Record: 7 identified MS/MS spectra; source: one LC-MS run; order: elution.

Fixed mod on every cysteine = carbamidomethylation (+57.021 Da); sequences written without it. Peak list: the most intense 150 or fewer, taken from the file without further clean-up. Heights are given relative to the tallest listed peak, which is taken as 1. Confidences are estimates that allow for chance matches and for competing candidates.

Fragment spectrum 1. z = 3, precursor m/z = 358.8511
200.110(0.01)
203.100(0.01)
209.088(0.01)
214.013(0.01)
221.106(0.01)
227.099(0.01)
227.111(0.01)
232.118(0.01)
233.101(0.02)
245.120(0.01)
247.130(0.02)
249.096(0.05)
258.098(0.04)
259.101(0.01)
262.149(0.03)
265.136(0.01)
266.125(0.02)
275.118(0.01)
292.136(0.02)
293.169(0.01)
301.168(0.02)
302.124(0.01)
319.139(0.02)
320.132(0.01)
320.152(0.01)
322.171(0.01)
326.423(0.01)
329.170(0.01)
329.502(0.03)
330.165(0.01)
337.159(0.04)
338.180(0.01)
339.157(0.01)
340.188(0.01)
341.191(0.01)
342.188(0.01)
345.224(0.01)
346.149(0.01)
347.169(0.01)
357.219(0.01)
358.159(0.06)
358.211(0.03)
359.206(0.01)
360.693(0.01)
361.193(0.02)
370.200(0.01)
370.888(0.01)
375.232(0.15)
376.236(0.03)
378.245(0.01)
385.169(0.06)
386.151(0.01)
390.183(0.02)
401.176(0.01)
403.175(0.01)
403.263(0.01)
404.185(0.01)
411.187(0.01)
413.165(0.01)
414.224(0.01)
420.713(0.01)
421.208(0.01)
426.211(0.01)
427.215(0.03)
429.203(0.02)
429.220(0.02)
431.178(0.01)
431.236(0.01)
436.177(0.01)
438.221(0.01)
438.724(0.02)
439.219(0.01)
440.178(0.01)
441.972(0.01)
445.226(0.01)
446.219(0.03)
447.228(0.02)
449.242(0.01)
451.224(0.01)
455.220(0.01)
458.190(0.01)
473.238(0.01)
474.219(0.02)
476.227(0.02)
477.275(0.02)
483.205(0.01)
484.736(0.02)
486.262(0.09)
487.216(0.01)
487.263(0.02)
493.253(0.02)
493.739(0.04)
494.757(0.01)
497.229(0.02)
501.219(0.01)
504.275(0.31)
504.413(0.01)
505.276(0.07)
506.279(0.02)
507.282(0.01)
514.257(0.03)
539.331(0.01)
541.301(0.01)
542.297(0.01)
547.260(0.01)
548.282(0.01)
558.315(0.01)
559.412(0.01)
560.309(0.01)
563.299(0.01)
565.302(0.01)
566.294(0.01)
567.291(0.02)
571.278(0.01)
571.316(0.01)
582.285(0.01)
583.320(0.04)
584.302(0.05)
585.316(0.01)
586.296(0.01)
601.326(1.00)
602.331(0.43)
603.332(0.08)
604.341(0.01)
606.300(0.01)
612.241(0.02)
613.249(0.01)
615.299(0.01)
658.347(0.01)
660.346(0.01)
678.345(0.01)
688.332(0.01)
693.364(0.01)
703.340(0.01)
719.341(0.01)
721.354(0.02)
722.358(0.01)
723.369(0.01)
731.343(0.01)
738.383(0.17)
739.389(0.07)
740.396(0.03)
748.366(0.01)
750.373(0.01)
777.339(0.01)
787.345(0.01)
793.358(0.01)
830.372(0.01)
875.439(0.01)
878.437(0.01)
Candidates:
1. AQHHPELSR 99%
Ions assigned:
227.099,int PE
245.120,y2-NH3
262.149,y2
266.125,int QH
301.168,y5²⁺
320.132,b3-NH3
330.165,int ELS
337.159,b3
357.219,y3-H2O
360.693,y6-H2O²⁺
375.232,y3
376.236,y3 13C
427.215,int PELS
429.220,y7-H2O²⁺
438.221,y7²⁺
474.219,b4
486.262,y4-H2O
487.263,y4-H2O 13C
493.253,y8-H2O²⁺
493.739,y8-NH3²⁺
501.219,int HHPE
504.275,y4
505.276,y4 13C
506.279,y4 13C2
583.320,y5-H2O
584.302,y5-NH3
601.326,y5
602.331,y5 13C
603.332,y5 13C2
604.341,y5 13C3
721.354,y6-NH3
722.358,y6-NH3 13C
738.383,y6
739.389,y6 13C
740.396,y6 13C2
875.439,y7

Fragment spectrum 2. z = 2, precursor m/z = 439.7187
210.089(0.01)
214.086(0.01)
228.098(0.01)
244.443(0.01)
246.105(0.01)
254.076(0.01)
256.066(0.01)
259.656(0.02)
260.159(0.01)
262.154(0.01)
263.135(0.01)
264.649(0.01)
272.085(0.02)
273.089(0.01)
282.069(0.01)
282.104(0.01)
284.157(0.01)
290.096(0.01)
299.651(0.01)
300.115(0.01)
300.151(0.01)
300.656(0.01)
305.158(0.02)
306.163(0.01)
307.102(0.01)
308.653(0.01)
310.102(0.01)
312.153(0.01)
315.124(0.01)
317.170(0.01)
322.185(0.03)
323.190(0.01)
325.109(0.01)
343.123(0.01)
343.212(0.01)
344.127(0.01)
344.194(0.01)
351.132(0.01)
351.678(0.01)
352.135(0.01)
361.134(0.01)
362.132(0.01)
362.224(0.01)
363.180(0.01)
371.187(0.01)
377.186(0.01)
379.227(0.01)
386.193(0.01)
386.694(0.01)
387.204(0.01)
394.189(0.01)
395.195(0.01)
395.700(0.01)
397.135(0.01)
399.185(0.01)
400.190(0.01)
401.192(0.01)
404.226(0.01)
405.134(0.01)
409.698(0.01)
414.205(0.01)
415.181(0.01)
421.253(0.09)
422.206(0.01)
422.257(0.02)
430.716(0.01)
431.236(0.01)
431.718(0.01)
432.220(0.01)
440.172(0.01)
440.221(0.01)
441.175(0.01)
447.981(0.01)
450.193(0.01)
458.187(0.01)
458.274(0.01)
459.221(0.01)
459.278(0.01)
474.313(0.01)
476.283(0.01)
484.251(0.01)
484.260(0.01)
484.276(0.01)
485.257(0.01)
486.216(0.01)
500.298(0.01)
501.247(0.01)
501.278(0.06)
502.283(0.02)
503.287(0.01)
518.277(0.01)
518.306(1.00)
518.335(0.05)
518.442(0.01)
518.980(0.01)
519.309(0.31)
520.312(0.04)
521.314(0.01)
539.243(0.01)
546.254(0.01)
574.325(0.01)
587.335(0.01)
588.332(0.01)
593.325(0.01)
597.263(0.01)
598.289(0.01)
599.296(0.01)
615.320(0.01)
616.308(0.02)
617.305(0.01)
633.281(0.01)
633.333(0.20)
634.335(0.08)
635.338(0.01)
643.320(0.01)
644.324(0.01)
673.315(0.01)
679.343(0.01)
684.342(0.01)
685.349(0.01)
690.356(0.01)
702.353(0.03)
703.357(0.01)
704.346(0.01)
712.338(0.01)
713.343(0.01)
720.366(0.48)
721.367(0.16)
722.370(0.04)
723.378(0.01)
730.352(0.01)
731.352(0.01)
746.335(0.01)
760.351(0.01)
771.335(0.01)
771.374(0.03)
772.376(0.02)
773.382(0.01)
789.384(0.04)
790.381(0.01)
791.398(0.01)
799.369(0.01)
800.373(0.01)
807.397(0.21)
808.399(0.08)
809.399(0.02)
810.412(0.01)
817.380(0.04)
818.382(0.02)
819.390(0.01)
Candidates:
1. ASSDPVFR 99%
Ions assigned:
228.098,b3-H2O
246.105,b3
259.656,y4²⁺
260.159,y4²⁺ 13C
272.085,int SSD-H2O
273.089,int SSD-H2O 13C
290.096,int SSD
300.115,int SDP
305.158,y2-NH3
306.163,y2-NH3 13C
308.653,y5-NH3²⁺
312.153,int DPV
317.170,y5²⁺
322.185,y2
323.190,y2 13C
343.123,b4-H2O
344.127,b4-H2O 13C
344.194,int PVF
351.678,y6-H2O²⁺
361.134,b4
395.195,y7-H2O²⁺
395.700,y7-H2O²⁺ 13C
399.185,int SDPV
404.226,y3-NH3
421.253,y3
422.257,y3 13C
430.716,precursor-H2O²⁺
458.187,b5
459.221,int DPVF
500.298,y4-H2O
501.278,y4-NH3
502.283,y4-NH3 13C
503.287,y4-NH3 13C2
518.306,y4
539.243,b6-H2O
615.320,y5-H2O
616.308,y5-NH3
633.333,y5
634.335,y5 13C
635.338,y5 13C2
702.353,y6-H2O
703.357,y6-H2O 13C
720.366,y6
721.367,y6 13C
722.370,y6 13C2
723.378,y6 13C3
789.384,y7-H2O
790.381,y7-H2O 13C
807.397,y7
808.399,y7 13C
809.399,y7 13C2

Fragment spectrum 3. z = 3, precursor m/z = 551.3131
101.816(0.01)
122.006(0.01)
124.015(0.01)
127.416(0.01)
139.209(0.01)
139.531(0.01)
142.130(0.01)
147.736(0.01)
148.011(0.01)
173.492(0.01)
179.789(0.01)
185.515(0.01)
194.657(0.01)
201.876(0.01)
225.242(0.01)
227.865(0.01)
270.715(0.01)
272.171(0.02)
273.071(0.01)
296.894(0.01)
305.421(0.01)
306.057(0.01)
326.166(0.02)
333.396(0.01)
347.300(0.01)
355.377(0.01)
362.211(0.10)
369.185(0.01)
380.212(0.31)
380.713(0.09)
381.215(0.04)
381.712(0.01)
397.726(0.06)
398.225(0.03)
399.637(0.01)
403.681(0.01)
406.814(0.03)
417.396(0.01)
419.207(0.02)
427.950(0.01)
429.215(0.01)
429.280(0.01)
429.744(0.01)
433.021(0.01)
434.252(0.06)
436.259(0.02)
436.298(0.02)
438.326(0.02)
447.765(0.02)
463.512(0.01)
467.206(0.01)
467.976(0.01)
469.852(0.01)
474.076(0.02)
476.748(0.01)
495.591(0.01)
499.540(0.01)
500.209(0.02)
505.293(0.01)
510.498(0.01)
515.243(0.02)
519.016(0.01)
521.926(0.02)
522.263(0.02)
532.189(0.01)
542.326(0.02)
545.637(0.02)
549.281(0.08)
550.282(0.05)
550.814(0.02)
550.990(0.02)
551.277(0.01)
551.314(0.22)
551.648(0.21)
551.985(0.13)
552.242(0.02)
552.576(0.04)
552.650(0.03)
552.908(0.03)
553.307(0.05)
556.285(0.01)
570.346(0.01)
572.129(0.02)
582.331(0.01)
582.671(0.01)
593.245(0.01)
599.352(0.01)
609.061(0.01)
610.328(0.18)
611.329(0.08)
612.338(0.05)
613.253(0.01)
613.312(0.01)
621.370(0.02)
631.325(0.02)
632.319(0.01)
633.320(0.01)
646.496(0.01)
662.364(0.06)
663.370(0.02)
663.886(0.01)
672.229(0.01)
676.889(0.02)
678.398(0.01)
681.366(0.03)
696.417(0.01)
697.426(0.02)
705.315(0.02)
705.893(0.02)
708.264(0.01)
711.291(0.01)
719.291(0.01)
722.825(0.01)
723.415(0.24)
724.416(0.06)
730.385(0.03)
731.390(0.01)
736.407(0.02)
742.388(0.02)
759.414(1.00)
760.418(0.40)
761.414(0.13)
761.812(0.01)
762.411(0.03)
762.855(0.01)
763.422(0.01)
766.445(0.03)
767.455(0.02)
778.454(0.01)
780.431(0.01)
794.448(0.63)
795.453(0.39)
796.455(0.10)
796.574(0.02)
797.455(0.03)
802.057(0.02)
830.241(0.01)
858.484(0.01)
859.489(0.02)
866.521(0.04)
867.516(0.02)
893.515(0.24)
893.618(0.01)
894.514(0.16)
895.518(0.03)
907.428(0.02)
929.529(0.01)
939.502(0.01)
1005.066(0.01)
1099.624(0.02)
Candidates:
1. RPDAIGLAVPLDMRK 99%
Ions assigned:
362.211,b7²⁺
369.185,b3
380.212,y6²⁺
380.713,y6²⁺ 13C
381.215,y6²⁺ 13C2
397.726,b8²⁺
398.225,b8²⁺ 13C
429.744,y7²⁺
434.252,y3
545.637,precursor-NH3³⁺
549.281,y4
550.282,y4 13C
551.314,precursor³⁺
551.648,precursor³⁺ 13C
551.985,precursor³⁺ 13C2
553.307,b5
582.331,a6
610.328,b6
611.329,b6 13C
612.338,b6 13C2
613.312,int PLDMR
662.364,y5
663.370,y5 13C
723.415,b7
724.416,b7 13C
742.388,y6-NH3
759.414,y6
760.418,y6 13C
794.448,b8
795.453,b8 13C
796.455,b8 13C2
797.455,b8 13C3
858.484,y7
893.515,b9
894.514,b9 13C
895.518,b9 13C2
929.529,y8
1099.624,y10

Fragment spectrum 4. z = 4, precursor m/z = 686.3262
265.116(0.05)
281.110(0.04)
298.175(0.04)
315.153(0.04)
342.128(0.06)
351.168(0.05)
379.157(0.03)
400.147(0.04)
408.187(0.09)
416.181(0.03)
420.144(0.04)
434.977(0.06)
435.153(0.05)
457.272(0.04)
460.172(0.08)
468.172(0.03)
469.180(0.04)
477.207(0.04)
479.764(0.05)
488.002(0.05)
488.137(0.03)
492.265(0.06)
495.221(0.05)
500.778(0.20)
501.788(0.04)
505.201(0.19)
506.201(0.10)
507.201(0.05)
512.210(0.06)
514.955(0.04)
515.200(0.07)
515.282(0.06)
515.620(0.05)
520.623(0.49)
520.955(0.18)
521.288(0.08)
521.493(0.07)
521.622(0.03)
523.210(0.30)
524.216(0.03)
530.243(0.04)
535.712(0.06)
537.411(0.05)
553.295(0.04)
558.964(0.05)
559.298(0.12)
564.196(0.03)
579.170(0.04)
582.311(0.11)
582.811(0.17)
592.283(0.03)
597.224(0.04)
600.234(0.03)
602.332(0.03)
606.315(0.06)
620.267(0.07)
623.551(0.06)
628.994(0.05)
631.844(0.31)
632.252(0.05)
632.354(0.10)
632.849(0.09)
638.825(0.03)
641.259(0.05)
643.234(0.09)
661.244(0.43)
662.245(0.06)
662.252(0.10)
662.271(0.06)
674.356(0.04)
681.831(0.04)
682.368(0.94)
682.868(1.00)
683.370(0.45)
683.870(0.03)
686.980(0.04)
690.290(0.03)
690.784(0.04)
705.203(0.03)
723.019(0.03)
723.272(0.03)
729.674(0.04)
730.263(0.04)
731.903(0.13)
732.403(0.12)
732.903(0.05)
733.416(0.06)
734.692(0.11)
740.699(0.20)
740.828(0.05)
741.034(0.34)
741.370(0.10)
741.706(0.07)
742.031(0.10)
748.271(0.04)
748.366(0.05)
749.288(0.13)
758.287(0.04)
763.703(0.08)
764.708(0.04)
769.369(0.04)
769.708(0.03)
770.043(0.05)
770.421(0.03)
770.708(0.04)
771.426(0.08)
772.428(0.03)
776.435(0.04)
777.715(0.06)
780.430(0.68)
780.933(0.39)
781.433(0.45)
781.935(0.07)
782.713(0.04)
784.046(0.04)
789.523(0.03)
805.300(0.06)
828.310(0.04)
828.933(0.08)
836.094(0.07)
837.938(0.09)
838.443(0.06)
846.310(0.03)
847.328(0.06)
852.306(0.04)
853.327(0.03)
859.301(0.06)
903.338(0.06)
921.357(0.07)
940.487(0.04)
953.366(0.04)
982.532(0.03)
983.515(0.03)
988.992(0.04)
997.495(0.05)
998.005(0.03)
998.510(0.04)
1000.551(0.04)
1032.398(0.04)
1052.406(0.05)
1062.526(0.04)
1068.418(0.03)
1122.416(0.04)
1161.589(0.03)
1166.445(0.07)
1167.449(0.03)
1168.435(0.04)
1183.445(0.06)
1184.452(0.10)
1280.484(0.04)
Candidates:
1. GGTYGSPEDGFDPVTVYPEVTRKDR 90%
Ions assigned:
265.116,int TY
298.175,int PVT
342.128,int PED
351.168,a4
379.157,b4
435.153,int DGFD
492.265,y8-NH3²⁺
495.221,a6
500.778,y8²⁺
505.201,b6-H2O
506.201,b6-H2O 13C
507.201,b6-H2O 13C2
520.623,y13³⁺
520.955,y13³⁺ 13C
521.288,y13³⁺ 13C2
521.622,y13³⁺ 13C3
523.210,b6
524.216,b6 13C
558.964,y14³⁺
582.311,y9²⁺
620.267,b7
631.844,y10²⁺
661.244,int PEDGFD
662.245,int PEDGFD 13C
662.252,int PEDGFD 13C
681.831,precursor-H2O⁴⁺
682.368,y11²⁺
682.868,y11²⁺ 13C
683.370,y11²⁺ 13C2
683.870,y11²⁺ 13C3
731.903,y12²⁺
732.403,y12²⁺ 13C
732.903,y12²⁺ 13C2
740.699,y19³⁺
741.034,y19³⁺ 13C
741.370,y19³⁺ 13C2
741.706,y19³⁺ 13C3
771.426,y13-H2O²⁺
780.430,y13²⁺
780.933,y13²⁺ 13C
781.433,y13²⁺ 13C2
781.935,y13²⁺ 13C3
828.933,y14-H2O²⁺
837.938,y14²⁺
838.443,y14²⁺ 13C
903.338,b10-H2O
921.357,b10
982.532,y8-H2O
983.515,y8-NH3
988.992,y17-NH3²⁺
997.495,y17²⁺
998.005,y17²⁺ 13C
998.510,y17²⁺ 13C2
1000.551,y8
1068.418,b11
1183.445,b12

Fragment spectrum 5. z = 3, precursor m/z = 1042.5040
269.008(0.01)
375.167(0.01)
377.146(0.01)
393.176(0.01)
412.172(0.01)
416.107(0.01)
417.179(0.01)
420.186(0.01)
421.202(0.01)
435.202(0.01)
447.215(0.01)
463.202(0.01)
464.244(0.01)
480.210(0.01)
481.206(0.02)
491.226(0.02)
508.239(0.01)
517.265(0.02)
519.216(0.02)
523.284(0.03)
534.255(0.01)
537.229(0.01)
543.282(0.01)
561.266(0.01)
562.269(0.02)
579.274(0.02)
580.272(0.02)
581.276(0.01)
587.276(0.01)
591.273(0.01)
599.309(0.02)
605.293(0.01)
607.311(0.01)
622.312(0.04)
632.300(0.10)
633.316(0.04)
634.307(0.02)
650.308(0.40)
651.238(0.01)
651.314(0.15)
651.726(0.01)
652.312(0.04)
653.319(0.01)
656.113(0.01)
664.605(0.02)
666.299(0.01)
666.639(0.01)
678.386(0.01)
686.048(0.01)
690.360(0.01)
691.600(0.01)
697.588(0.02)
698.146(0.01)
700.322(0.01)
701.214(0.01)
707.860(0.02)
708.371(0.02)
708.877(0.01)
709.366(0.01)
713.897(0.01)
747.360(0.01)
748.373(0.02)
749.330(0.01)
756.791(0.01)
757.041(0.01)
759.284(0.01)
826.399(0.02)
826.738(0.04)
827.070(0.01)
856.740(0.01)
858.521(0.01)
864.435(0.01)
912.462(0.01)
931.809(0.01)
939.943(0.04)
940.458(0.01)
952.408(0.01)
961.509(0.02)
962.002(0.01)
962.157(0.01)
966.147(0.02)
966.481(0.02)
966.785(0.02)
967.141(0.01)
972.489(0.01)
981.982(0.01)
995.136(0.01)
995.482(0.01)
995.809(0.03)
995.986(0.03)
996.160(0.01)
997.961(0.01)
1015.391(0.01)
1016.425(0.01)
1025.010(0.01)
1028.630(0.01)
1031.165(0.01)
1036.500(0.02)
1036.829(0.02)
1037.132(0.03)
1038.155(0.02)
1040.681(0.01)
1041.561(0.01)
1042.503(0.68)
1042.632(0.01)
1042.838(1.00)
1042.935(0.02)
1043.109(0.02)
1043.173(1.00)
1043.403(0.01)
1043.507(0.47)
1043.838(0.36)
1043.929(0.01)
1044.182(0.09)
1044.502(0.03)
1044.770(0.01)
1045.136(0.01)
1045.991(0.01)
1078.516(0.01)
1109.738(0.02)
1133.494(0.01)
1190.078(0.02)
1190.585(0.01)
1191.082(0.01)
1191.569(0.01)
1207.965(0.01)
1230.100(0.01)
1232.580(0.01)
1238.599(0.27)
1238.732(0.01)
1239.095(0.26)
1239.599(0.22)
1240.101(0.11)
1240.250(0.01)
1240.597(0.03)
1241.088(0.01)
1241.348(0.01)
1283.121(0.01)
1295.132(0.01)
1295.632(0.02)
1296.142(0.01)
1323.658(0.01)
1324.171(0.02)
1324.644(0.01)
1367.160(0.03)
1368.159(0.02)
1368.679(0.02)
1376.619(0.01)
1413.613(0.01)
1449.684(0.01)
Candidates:
1. AASYSGLPPQYLSSSSDNPASAEAIKAAESR 90%
Ions assigned:
375.167,b4-H2O
393.176,b4
480.210,b5
519.216,b6-H2O
523.284,y10²⁺
537.229,b6
632.300,b7-H2O
650.308,b7
651.314,b7 13C
652.312,b7 13C2
653.319,b7 13C3
707.860,y14²⁺
747.360,b8
826.399,b9-H2O
972.489,b10
995.986,y20²⁺
1036.500,precursor-H2O³⁺
1036.829,precursor-H2O³⁺ 13C
1042.503,precursor³⁺
1042.838,precursor³⁺ 13C
1043.173,precursor³⁺ 13C2
1043.507,precursor³⁺ 13C3
1190.078,y23²⁺
1190.585,y23²⁺ 13C
1191.082,y23²⁺ 13C2
1230.100,y24-NH3²⁺
1238.599,y24²⁺
1239.095,y24²⁺ 13C
1239.599,y24²⁺ 13C2
1240.101,y24²⁺ 13C3
1295.132,y25²⁺
1295.632,y25²⁺ 13C
1296.142,y25²⁺ 13C2
1323.658,y26²⁺
1324.171,y26²⁺ 13C
1367.160,y27²⁺

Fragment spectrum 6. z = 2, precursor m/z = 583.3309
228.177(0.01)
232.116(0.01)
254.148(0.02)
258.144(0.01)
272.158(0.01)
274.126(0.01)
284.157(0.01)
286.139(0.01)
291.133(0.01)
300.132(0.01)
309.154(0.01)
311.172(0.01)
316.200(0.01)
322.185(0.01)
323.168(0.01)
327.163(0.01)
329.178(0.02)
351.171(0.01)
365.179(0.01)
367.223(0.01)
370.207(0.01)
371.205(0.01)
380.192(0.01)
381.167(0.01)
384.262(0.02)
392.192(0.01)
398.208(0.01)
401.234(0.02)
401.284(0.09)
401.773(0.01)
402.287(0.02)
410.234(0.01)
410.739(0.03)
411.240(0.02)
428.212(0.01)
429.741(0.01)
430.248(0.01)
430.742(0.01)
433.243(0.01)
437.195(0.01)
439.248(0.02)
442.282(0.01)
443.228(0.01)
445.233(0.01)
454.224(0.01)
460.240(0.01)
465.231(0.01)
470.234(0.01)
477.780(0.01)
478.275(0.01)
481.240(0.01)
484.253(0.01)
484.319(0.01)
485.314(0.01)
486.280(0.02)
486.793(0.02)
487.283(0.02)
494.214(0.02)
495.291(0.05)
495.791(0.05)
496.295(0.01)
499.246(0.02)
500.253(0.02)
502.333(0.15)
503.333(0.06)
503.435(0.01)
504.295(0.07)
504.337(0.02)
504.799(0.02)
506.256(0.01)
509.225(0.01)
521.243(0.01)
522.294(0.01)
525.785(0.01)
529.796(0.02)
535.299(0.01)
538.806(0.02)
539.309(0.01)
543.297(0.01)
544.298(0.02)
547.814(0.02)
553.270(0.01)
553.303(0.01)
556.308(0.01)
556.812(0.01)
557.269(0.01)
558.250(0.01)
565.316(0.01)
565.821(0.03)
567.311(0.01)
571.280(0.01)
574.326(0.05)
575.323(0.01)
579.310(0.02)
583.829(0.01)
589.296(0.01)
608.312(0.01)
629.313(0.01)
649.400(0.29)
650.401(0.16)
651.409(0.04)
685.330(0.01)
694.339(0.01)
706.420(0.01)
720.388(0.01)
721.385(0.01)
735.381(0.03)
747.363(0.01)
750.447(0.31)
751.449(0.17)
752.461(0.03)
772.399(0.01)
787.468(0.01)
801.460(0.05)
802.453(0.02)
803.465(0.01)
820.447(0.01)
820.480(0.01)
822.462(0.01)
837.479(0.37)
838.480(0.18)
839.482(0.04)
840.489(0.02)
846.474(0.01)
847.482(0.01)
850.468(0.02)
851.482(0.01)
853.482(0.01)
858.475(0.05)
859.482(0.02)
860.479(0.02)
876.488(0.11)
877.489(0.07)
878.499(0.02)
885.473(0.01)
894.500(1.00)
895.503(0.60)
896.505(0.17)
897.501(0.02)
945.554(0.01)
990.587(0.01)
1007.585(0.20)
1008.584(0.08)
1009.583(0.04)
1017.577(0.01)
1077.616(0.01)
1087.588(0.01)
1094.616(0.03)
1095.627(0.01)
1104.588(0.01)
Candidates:
1. ASLGSTFTLIR 99%
Ions assigned:
254.148,b3-H2O
258.144,int SLG
272.158,b3
311.172,b4-H2O
316.200,y5-H2O²⁺
329.178,b4
384.262,y3-NH3
401.284,y3
402.287,y3 13C
410.234,y7-H2O²⁺
484.319,y4-H2O
495.291,y9-H2O²⁺
495.791,y9-H2O²⁺ 13C
496.295,y9-H2O²⁺ 13C2
499.246,b6-H2O
502.333,y4
503.333,y4 13C
504.295,y9²⁺
504.337,y4 13C2
504.799,y9²⁺ 13C
538.806,y10-H2O²⁺
539.309,y10-H2O²⁺ 13C
547.814,y10²⁺
574.326,precursor-H2O²⁺
649.400,y5
650.401,y5 13C
651.409,y5 13C2
747.363,b8-H2O
750.447,y6
751.449,y6 13C
820.447,y7-NH3
837.479,y7
838.480,y7 13C
839.482,y7 13C2
840.489,y7 13C3
876.488,y8-H2O
877.489,y8-H2O 13C
878.499,y8-H2O 13C2
894.500,y8
895.503,y8 13C
896.505,y8 13C2
897.501,y8 13C3
1007.585,y9
1008.584,y9 13C
1009.583,y9 13C2
1094.616,y10
1095.627,y10 13C

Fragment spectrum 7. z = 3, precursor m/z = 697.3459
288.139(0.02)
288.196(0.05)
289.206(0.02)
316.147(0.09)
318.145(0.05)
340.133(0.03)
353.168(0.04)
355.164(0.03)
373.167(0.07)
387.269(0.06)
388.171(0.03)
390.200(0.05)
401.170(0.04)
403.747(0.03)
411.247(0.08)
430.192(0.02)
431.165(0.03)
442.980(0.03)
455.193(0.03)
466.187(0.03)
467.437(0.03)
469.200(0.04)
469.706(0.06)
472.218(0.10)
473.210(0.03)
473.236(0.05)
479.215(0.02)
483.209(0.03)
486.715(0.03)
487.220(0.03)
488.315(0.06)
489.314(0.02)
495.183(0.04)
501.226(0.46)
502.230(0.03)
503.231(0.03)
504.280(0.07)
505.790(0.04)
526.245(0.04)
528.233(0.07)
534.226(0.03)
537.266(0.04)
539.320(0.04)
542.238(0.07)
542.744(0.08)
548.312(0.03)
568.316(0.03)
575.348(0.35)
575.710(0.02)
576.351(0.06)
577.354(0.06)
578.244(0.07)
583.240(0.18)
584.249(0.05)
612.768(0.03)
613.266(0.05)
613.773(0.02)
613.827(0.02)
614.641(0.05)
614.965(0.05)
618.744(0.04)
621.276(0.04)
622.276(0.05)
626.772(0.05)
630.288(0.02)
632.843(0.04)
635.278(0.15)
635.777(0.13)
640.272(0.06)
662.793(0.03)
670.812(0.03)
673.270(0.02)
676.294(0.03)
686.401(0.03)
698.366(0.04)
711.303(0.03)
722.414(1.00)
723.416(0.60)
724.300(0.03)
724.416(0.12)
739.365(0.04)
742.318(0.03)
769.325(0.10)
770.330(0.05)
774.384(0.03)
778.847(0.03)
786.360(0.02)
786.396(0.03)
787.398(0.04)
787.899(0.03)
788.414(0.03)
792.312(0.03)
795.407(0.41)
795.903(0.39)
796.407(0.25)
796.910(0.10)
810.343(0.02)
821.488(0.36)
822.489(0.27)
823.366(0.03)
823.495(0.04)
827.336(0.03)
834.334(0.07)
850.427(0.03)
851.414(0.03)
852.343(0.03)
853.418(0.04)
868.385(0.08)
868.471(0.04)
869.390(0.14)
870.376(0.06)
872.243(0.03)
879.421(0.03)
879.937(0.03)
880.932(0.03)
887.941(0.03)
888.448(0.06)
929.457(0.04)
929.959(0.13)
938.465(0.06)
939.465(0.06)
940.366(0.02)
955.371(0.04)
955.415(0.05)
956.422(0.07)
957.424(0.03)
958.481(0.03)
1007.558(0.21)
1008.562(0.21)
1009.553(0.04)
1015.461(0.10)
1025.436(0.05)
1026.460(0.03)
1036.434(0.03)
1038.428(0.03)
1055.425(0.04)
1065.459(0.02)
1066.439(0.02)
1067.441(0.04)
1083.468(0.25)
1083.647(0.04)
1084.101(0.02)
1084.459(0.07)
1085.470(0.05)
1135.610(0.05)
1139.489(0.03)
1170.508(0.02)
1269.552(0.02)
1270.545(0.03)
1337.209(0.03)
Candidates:
1. DVTGQPDNQQWVFSTVLR 99%
Ions assigned:
288.196,y2
316.147,b3
355.164,b4-H2O
373.167,b4
387.269,y3
411.247,y7²⁺
473.236,a5
483.209,b5-H2O
488.315,y4
489.314,y4 13C
501.226,b5
502.230,b5 13C
504.280,y8²⁺
568.316,y9²⁺
575.348,y5
576.351,y5 13C
583.240,int PDNQQ
722.414,y6
723.416,y6 13C
724.416,y6 13C2
769.325,int PDNQQW
770.330,int PDNQQW 13C
786.396,y13-H2O²⁺
795.407,y13²⁺
795.903,y13²⁺ 13C
796.407,y13²⁺ 13C2
796.910,y13²⁺ 13C3
821.488,y7
822.489,y7 13C
823.495,y7 13C2
827.336,b8
850.427,y14-H2O²⁺
879.421,y15-NH3²⁺
887.941,y15²⁺
888.448,y15²⁺ 13C
929.457,y16-H2O²⁺
929.959,y16-NH3²⁺
938.465,y16²⁺
955.415,b9
1007.558,y8
1008.562,y8 13C
1065.459,b10-H2O
1066.439,b10-NH3
1083.468,b10
1135.610,y9
1269.552,b11
1270.545,b11 13C

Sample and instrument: The sample originates from Mycobacterium phage Bxb1. Sample conditions: material: purified phage particles; extract: SDS lysate, S-trap tryptic digest. Peptides were generated by digestion with trypsin. MS used: timsTOF Pro 2.